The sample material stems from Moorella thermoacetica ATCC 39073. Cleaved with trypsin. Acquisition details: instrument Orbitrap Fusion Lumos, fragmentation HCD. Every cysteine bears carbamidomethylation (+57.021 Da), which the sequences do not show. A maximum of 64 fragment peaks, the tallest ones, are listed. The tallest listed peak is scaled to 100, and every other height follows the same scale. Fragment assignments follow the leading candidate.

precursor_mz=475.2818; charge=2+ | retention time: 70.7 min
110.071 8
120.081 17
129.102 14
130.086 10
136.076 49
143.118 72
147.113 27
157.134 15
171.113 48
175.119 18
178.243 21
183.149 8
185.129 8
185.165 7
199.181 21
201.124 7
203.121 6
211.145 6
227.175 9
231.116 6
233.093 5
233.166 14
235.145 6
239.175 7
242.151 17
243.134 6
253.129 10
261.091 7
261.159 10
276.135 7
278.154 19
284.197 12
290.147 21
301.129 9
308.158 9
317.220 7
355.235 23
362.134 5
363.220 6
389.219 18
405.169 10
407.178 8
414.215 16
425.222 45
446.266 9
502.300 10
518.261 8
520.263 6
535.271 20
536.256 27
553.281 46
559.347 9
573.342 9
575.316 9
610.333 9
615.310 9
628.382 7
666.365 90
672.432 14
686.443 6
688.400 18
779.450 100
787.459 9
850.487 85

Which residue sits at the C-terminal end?
The residue is lysine (K).

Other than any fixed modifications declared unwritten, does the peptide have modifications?
No, there is none to report.

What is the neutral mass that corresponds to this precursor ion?
Taking the proton mass 1.00728 off the m/z and then multiplying by 2 gives 948.549 Da.

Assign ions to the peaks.
147.11 [y(1) +K]; 278.15 [y(2) +M]; 425.22 [y(3) +F]; 553.28 [y(4) +Q]; 666.37 [y(5) +I]; 779.45 [y(6) +I]; 850.49 [y(7) +A]; 171.11 [b(2) +VA]; 284.20 [b(3) +I]; 129.10 [y(1)-H2O]; 130.09 [y(1)-NH3]; 535.27 [y(4)-H2O]; 536.26 [y(4)-NH3]; 143.12 [a(2)]; 157.13 [int. AI-CO]; 185.13 [int. AI]; 199.18 [int. II-CO]; 227.18 [int. II]; 242.15 [int. IQ]; 276.14 [int. QF]; 355.24 [int. IIQ]; 389.22 [int. IQF]; 407.18 [int. QFM]; 502.30 [int. IIQF]; 520.26 [int. IQFM]; 120.08 [immonium F]

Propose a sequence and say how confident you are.
VAIIQFMK 0.99
Probably co-isolated: YHLPVLSPLDDR, charge 3, m/z 475.59; its peaks: 175.12 [y(1)]; 290.15 [y(2)]; 301.13 [b(2)]; 414.22 [b(3)]; 518.26 [y(4)]; 610.33 [b(5)]; 615.31 [y(5)]